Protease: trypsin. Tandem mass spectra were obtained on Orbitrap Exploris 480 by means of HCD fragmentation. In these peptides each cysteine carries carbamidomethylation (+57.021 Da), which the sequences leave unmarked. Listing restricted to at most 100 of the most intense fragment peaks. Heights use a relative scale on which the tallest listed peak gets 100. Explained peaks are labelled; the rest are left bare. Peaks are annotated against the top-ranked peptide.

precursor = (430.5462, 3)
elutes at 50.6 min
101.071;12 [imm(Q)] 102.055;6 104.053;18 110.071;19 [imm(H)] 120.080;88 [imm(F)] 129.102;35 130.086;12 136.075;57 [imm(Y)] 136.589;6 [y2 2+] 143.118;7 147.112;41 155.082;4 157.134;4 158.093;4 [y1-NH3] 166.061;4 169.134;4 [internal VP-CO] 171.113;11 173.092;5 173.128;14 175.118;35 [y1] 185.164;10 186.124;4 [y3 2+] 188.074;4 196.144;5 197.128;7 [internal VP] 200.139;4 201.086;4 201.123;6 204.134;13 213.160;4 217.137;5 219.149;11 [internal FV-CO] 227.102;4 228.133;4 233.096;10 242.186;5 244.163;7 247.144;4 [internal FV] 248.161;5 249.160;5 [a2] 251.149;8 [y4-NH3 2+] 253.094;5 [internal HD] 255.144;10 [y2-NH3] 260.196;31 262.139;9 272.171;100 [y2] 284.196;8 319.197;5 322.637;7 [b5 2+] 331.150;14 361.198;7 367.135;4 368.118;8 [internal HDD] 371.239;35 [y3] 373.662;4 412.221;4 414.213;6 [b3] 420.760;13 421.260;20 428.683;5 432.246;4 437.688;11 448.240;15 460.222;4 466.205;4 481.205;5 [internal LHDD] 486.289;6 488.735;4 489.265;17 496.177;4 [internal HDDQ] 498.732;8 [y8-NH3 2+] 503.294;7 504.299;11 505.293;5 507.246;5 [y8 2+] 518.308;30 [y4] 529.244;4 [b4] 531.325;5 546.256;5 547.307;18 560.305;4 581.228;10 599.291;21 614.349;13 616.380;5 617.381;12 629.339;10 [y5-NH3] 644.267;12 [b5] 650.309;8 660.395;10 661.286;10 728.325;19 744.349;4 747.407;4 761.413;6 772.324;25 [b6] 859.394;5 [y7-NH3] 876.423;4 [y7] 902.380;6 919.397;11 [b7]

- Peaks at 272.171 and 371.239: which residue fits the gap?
  gap=99.068; residue=valine (V); residue mass=99.068

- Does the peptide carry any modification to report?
  No, nothing to report.

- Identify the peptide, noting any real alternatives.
  - YLHDDQFVPR | 99%
Another precursor seems to contribute: DNHVDFAGGIDK/3 at m/z 429.87, with y1 147.11, y2 262.14, b3 367.14, y4 432.25, b4 466.21, y5 489.27, y6 560.31, b5 581.23